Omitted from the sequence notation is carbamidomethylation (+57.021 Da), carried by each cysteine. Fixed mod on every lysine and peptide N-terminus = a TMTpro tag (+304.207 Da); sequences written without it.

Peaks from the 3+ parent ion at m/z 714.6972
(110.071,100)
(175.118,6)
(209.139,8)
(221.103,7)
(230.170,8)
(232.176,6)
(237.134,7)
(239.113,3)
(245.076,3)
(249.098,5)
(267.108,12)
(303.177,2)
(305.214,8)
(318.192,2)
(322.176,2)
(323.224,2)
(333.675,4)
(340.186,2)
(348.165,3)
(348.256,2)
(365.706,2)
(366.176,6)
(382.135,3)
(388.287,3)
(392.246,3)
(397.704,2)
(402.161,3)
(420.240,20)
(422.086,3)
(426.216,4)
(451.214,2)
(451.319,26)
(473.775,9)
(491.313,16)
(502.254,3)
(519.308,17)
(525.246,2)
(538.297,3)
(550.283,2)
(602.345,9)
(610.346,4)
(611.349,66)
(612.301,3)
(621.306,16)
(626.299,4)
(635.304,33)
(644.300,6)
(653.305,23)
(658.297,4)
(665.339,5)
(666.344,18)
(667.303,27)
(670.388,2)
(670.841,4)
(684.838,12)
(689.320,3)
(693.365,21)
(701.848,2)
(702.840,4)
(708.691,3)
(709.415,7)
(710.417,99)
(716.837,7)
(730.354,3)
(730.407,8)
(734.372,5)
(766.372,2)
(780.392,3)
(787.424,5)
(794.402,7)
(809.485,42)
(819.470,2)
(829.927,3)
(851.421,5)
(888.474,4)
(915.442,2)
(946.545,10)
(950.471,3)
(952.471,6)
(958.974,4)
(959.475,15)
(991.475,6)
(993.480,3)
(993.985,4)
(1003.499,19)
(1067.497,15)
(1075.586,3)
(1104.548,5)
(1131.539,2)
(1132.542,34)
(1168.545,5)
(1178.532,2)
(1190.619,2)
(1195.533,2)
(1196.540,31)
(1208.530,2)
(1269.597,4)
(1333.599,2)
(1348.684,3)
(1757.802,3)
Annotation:
ion	m/z
y1	451.319
y2	611.349
y3	710.417
y4	809.485
y5	946.545
y5^2	473.775
y6	1075.586
y6^2	538.297
y7	1190.619
y9	1348.684
b1	420.240
b2	519.308
b3	666.344
b4	794.402
b5	851.421
b6	952.471
b7	1067.497
b8	1196.540
b9	1333.599
b9^2	667.303
b10^2	716.837
b11^2	766.372
y10-NH3^2	730.354
b3-CH4SO	602.345
b4-CH4SO	730.407
b5-CH4SO	787.424
b6-CH4SO	888.474
b7-CH4SO	1003.499
b8-CH4SO	1132.542
b8-H2O	1178.532
b9-CH4SO	1269.597
b9-H2O^2	658.297
a1	392.246
a2	491.313
a8	1168.545
parent-CH4SO^3	693.365
parent-H2O^3	708.691
internal-HV-CO	209.139
internal-HV	237.134
internal-EH-CO	239.113
internal-DE	245.076
internal-EH-H2O	249.098
internal-EH	267.108
internal-EHV-H2O	348.165
internal-EHV	366.176
internal-DEH	382.135
internal-QGTD	402.161
Imm-H	110.071
tag ion	305.214
Proposed sequence: DVM(ox)QGTDEHVVCK - very strong
PTMs: oxidation on M3
Precursor error: -2.1 ppm
Backbone bonds with an ion: 12 of 12
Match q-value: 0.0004
Source protein: Immunoglobulin heavy constant mu (IGHM, P01871)
Residues: 77-89
Species: Homo sapiens

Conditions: Organism: Homo sapiens. Proteolytic enzyme: trypsin. Mass spectrometer Orbitrap Exploris 480, fragmentation HCD.